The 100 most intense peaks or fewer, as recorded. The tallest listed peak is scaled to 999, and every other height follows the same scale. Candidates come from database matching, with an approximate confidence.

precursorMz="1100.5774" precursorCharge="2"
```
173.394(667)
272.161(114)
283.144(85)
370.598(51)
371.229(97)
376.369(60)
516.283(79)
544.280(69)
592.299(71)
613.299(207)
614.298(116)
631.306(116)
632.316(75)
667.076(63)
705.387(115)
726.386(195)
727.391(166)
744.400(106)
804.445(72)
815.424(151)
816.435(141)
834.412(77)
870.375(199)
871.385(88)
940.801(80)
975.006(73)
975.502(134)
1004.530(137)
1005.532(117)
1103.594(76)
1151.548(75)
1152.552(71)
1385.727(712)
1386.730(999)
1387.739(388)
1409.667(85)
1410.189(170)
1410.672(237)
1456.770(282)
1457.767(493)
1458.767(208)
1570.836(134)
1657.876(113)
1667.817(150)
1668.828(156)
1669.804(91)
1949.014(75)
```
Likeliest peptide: (+26.02)-LSGPYSLAPNAVAEVIDTQTK
Posterior probability: 35%
Could also be: another sequence or form 65%
Observed mass: 2199.140 Da
Identified fragments:
1386.730 → y13 13C
1385.727 → y13
1457.767 → y14 13C
1387.739 → y13 13C2
1456.770 → y14
1458.767 → y14 13C2
613.299 → b6-H2O
726.386 → b7-H2O
727.391 → b7-H2O 13C
815.424 → b8
1004.530 → y9
1005.532 → y9 13C
614.298 → b6-H2O 13C
631.306 → b6
705.387 → y6
272.161 → internal SLA
744.400 → b7
283.144 → internal APN
516.283 → a5
1103.594 → y10
804.445 → y7
592.299 → y5
544.280 → b5

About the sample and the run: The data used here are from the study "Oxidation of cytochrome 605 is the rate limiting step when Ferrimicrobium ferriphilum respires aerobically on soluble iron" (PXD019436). organism=Ferrimicrobium acidiphilum DSM 19497. Sample conditions: run type: fraction series; strain: DSM 19497; material: cells; fraction: basic reverse phase fraction 12. Protease used: trypsin. Instrument = Orbitrap Fusion; fragmentation = HCD.